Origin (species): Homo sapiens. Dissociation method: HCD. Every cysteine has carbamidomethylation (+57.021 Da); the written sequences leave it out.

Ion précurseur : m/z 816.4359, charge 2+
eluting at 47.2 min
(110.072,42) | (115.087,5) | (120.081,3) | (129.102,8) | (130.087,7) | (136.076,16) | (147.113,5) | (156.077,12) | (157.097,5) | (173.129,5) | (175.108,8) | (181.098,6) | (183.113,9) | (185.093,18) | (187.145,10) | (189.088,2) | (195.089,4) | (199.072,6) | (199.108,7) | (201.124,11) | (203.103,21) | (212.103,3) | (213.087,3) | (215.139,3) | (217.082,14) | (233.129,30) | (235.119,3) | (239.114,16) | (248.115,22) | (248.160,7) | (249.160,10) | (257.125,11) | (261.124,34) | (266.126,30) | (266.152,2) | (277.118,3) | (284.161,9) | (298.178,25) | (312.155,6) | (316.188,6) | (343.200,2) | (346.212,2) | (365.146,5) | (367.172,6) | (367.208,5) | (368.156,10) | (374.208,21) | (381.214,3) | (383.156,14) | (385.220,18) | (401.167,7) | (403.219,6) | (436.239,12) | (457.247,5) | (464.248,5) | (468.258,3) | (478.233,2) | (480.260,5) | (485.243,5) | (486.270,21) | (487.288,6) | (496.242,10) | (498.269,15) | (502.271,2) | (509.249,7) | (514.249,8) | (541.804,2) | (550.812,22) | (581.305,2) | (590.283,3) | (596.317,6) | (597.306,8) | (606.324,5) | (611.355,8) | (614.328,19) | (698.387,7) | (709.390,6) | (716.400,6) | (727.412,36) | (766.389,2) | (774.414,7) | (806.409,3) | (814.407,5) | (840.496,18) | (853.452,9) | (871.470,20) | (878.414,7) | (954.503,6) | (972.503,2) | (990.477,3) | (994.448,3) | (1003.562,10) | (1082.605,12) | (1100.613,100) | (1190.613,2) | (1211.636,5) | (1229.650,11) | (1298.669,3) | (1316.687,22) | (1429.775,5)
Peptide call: TTISEPYIIQTHTK
Assignment confidence: 99%
PTMs: none
Calculated monoisotopic mass: 1630.8566 Da
Precursor error: +0.4 ppm
Bond coverage: 12 of 13
Source protein: Leucine-rich repeat-containing protein 4 (LRRC4, Q9HBW1)
Residues: 632-645
Taxon: Homo sapiens
Observed mass: 1630.857 Da
Order taken from the database: none
Assignments:
mz,ion
110.072,imm(H)
129.102,y1-H2O
130.087,y1-NH3
136.076,imm(Y)
147.113,y1
173.129,int(IS-CO)
175.108,a2
183.113,int(IS-H2O)
185.093,b2-H2O
187.145,int(TI-CO)
189.088,int(SE-CO)
199.072,int(SE-H2O)
201.124,int(IS)
203.103,b2
215.139,int(TI)
217.082,int(SE)
233.129,int(PY-CO)
239.114,int(TH)
248.160,y2
261.124,int(PY)
298.178,b3-H2O
316.188,b3
343.200,int(IQT)
367.172,int(QTH)
367.208,y3-H2O
374.208,int(PYI)
385.220,y3
403.219,b4
468.258,y4-H2O
480.260,int(IQTH)
486.270,y4
514.249,b5-H2O
541.804,y9-H2O^2
550.812,y9^2
596.317,y5-H2O
597.306,y5-NH3
606.324,y10-H2O^2
614.328,y5
716.400,int(PYIIQT)
727.412,y6
840.496,y7
1003.562,y8
1082.605,y9-H2O
1100.613,y9
1211.636,y10-H2O
1229.650,y10
1298.669,y11-H2O
1316.687,y11
1429.775,y12